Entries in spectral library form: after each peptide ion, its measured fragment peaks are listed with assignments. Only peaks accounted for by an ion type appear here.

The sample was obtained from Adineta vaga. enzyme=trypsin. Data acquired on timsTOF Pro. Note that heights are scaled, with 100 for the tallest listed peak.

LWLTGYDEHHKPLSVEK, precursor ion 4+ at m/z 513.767
> x=272.1762 | y=25 | label=a2+
> x=300.1714 | y=19 | label=b2+
> x=375.2219 | y=21 | label=y3+
> x=537.8085 | y=39 | label=y9++
> x=672.3970 | y=71 | label=y6+
> x=769.8846 | y=100 | label=y13++
> x=800.4929 | y=52 | label=y7+
> x=811.8935 | y=17 | label=y14-NH3++
> x=820.4086 | y=64 | label=y14++
> x=937.5539 | y=28 | label=y8+
How sure: 99%